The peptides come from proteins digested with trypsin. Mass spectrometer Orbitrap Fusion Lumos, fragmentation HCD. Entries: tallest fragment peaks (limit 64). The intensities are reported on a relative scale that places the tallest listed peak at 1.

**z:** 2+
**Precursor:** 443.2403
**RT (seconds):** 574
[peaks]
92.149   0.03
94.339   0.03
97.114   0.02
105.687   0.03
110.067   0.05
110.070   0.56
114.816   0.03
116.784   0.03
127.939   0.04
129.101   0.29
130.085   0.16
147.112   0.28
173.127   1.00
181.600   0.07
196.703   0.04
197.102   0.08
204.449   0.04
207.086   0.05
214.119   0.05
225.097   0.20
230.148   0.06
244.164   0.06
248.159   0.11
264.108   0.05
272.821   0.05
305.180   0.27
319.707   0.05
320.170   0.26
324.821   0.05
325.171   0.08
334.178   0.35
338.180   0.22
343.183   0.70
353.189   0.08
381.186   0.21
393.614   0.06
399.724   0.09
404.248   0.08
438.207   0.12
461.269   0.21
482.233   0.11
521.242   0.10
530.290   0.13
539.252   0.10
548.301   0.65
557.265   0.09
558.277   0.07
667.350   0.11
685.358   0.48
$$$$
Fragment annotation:
- 147.112: y1
- 248.159: y2
- 305.180: y3
- 404.248: y4
- 461.269: y5
- 548.301: y6
- 685.358: y7
- 343.183: y7(2+)
- 399.724: y8(2+)
- 338.180: b3
- 482.233: b5
- 129.101: y1-H2O
- 130.085: y1-NH3
- 230.148: y2-H2O
- 530.290: y6-H2O
- 667.350: y7-H2O
- 334.178: y7-H2O(2+)
- 320.170: b3-H2O
- 173.127: a2
- 197.102: internal HS-CO
- 207.086: internal HS-H2O
- 214.119: internal GVG
- 225.097: internal HS
- 381.186: internal HSGV
- 110.070: immonium H
Leading candidate: SIHSGVGTK [secure, 99%]
Modifications: none | Elemental formula: C37H64N12O13 | Calculated mass: 884.4716 Da | Mass error: -6.2 ppm | Intensity explained: 83% | Bond coverage: 8 of 8 | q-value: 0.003 | Precursor neutral mass: 884.466 Da | Residues the ladder does not order: none